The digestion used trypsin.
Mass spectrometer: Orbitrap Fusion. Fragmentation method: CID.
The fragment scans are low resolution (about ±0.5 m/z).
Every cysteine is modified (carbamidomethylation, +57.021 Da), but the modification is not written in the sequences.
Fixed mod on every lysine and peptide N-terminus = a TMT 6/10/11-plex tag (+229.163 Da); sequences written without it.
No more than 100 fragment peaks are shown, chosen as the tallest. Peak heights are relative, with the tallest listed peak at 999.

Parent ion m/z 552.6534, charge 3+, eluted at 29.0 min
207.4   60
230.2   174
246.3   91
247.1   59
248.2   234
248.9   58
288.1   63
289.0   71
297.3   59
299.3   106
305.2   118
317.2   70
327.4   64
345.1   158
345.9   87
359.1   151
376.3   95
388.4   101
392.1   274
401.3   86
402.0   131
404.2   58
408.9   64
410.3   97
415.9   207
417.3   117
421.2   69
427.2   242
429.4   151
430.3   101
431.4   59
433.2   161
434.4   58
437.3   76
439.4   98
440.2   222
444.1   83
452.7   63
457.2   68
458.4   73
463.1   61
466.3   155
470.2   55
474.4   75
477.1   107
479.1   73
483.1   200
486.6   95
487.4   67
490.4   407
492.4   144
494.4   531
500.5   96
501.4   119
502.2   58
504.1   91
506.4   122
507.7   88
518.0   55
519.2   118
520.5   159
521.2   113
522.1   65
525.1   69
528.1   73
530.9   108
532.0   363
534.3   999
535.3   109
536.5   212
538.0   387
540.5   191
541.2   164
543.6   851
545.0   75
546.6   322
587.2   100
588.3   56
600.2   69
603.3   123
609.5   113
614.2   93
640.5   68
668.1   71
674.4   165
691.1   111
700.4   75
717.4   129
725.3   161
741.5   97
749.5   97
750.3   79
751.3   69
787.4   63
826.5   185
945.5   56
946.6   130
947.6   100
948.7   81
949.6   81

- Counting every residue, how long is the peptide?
  12 residues long.

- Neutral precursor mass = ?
  With 1.00728 as the proton mass, (m/z − 1.00728) × 3 = 1654.938 Da.

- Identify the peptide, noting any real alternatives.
  RAFIITGQTYTR (confidence 0.99)

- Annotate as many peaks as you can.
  {"540.5": "y4", "725.3": "y6", "826.5": "y7", "717.4": "b4", "415.9": "b5++", "466.3": "b6++", "609.5": "b9++", "691.1": "b10++", "741.5": "b11++", "429.4": "a2", "439.4": "y3 or b2-H2O", "546.6": "precursor-H2O+++"}

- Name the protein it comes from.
  Adenylosuccinate lyase (ADSL, P30566), residues 234 to 245.